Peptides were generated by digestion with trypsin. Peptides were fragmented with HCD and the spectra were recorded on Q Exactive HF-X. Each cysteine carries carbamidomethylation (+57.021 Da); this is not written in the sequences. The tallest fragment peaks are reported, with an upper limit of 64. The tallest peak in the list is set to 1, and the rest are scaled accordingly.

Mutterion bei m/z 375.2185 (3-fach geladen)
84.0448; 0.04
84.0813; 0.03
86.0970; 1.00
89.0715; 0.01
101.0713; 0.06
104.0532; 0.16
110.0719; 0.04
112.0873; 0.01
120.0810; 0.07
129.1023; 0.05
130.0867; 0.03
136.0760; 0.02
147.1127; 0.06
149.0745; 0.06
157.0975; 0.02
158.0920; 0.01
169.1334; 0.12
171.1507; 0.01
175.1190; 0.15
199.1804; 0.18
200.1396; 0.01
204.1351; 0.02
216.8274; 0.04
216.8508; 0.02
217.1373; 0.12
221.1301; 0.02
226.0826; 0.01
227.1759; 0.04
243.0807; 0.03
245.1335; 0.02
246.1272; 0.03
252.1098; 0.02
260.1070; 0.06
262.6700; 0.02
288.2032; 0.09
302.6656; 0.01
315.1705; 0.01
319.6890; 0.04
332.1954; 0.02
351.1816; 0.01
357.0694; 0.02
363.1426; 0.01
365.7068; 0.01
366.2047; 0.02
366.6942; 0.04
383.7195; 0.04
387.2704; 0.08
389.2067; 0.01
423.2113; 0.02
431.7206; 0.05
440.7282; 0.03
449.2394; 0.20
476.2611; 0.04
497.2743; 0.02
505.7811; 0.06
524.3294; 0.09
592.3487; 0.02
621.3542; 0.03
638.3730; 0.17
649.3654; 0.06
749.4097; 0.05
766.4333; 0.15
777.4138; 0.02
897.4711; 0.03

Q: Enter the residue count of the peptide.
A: The peptide is 9 residues long.

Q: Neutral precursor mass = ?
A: It comes to 1122.634 Da, via (m/z − 1.00728) × 3.

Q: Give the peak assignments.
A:
84.0448  imm Q-NH3
86.0970  imm L/I
101.0713  imm Q
104.0532  imm M
110.0719  imm H
112.0873  imm R-NH3
158.0920  y1-NH3
175.1190  y1
199.1804  a2
217.1373  internal LM-CO
227.1759  b2
245.1335  internal LM
252.1098  internal NH
260.1070  internal MQ
262.6700  y4++
288.2032  y2
319.6890  y5++
383.7195  y6++
387.2704  y3
440.7282  y7-NH3++
449.2394  y7++
505.7811  y8++
524.3294  y4
638.3730  y5
749.4097  y6-NH3
766.4333  y6
897.4711  y7

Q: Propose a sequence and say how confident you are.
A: ILMQNHVLR
Assignment confidence: 99%
Lower-ranked matches: none

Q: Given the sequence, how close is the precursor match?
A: m/z calculated: 375.2183. Resulting error: +0.4 ppm.

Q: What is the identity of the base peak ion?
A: The ion observed at m/z 86.0970 is imm L/I. It represents the immonium ion of leucine or isoleucine.

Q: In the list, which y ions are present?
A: y1, y2, y3, y4, y5, y6, y7 and y8.

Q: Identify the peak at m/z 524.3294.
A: The annotation at m/z 524.3294 is y4, which stands for the last 4 residues (HVLR), charge 1+.